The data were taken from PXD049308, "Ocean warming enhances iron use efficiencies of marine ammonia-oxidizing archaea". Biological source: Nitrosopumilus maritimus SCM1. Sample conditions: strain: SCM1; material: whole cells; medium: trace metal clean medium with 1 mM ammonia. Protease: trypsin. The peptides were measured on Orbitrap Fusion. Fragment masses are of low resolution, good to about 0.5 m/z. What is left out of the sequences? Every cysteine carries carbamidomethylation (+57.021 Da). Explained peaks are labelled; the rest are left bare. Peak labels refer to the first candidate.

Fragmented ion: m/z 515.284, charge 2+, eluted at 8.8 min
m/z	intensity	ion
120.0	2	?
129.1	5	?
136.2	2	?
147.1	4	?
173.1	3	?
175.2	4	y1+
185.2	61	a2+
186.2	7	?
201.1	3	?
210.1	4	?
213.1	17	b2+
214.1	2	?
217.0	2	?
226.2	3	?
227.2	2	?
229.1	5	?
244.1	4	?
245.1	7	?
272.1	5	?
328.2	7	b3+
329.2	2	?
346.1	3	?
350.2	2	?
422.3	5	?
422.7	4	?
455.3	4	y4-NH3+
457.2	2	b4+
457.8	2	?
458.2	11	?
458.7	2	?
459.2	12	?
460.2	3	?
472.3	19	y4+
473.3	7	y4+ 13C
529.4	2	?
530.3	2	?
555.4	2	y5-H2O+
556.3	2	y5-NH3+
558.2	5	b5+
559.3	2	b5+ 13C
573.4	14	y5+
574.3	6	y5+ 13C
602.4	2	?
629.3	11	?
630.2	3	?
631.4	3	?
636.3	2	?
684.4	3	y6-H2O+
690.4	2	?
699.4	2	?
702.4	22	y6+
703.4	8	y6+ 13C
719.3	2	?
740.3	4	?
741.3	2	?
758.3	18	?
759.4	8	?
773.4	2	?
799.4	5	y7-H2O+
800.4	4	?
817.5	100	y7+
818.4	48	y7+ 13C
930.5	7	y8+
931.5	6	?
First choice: VIDETPTVR
Certainty: 0.99
Not ruled out: nothing close
PTMs: none | Elemental formula: C44H76N12O16 | Calculated mass: 1028.5502 Da | Matched intensity: 66% | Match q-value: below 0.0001 | From protein: Oxidoreductase FAD/NAD(P)-binding domain protein (Nmar_1389, A9A3M3) | Position in protein: 16-24 | Organism: Nitrosopumilus maritimus | Observed mass: 1028.553 Da | Residues the ladder does not order: P6-V8